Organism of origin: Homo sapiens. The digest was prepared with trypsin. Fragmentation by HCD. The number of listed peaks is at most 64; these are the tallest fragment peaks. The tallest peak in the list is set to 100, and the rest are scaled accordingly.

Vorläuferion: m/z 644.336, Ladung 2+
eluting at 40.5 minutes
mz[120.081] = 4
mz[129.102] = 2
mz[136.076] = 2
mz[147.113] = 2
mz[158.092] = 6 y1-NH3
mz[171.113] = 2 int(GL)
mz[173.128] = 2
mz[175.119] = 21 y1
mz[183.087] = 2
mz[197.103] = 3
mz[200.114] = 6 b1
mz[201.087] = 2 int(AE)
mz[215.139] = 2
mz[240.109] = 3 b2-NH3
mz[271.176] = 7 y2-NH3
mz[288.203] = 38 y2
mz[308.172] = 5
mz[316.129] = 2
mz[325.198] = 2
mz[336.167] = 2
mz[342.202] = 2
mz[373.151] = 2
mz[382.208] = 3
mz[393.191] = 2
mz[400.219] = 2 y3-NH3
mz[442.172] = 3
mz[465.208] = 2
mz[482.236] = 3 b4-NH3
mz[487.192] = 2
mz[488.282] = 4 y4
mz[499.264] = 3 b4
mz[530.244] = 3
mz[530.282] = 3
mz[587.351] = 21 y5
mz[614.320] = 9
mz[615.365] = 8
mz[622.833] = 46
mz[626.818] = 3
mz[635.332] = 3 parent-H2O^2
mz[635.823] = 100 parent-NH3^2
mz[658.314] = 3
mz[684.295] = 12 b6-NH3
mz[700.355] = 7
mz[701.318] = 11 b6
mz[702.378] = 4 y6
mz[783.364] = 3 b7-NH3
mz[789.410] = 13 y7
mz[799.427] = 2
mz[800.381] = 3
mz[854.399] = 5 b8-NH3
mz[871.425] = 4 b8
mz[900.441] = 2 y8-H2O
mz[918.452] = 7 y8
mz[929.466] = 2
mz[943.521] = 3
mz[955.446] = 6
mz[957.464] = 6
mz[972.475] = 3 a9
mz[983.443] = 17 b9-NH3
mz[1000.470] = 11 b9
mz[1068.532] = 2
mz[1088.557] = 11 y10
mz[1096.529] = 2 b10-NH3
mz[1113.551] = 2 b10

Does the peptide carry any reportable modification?
Affirmative: carbamylation on the N-terminus.

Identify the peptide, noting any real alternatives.
(+43.01)-RGLESDVAELR (confidence 0.99)

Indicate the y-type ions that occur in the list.
y1, y2, y4, y5, y6, y7, y8 and y10.

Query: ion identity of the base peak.
Peak m/z 635.823 -> parent-NH3^2: the whole peptide after loss of ammonia.

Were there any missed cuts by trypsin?
Yes: after R1 (1 in all).

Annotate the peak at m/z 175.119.
The signal at m/z 175.119 is annotated y1: the last residue (R), charge 1+.